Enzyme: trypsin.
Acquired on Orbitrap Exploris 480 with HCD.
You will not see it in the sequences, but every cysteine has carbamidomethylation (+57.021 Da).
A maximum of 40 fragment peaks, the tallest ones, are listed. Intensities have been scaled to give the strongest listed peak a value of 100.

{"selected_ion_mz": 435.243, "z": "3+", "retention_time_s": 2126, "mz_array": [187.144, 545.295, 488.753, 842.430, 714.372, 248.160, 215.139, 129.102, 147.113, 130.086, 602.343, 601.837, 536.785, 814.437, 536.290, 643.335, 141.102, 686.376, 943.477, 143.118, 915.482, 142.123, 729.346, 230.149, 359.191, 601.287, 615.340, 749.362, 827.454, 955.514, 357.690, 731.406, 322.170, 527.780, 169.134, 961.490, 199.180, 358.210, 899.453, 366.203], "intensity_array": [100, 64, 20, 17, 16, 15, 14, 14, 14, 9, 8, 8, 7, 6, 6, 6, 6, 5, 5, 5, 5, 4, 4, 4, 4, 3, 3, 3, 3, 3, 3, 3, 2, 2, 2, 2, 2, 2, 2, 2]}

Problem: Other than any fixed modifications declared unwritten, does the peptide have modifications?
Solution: No modification to report.

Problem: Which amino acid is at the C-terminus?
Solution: Lysine, written K.

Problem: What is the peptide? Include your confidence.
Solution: TLLARACAAQTK
Certainty: confident
Other possibilities: -

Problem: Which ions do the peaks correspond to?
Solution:
- y1, 147.113
- y2, 248.160
- y7, 749.362
- y9++, 488.753
- y10++, 545.295
- y11++, 601.837
- b2, 215.139
- y1-H2O, 129.102
- y1-NH3, 130.086
- y2-H2O, 230.149
- y3-H2O, 358.210
- y3-NH3, 359.191
- y10-H2O++, 536.290
- y10-NH3++, 536.785
- a2, 187.144
- y11++ iso1, 602.343

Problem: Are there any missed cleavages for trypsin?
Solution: 1 altogether: after R5.